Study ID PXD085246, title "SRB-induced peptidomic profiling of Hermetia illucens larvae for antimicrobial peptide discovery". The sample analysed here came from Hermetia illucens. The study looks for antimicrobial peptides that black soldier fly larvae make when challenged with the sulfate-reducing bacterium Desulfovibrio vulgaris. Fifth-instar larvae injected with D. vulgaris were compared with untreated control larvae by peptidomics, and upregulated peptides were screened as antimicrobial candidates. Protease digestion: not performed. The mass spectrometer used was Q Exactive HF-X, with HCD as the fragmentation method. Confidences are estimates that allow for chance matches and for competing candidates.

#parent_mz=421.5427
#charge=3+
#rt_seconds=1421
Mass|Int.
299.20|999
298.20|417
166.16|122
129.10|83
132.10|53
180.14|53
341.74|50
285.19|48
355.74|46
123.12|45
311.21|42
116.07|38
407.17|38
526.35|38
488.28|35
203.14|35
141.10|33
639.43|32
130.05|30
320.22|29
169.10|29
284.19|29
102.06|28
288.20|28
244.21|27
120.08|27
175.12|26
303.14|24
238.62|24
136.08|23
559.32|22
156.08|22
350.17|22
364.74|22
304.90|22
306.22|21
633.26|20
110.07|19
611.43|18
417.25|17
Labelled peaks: [(102.06, "E immonium"), (110.07, "H immonium"), (175.12, "y1"), (288.20, "y2"), (407.17, "b4"), (417.25, "y3"), (488.28, "y4"), (559.32, "y5"), (633.26, "b6")]
Candidates, best first:
* (pyro)-QHGTPEAAAEIR (90%)
PTMs: cyclisation to pyroglutamate on the N-terminus | Chemical formula: C53H83N17O19 | Cleavages seen: 7 of 11 | Observed mass: 1261.606 Da | Residues whose order the peaks leave open: Q1-T4, P5-E6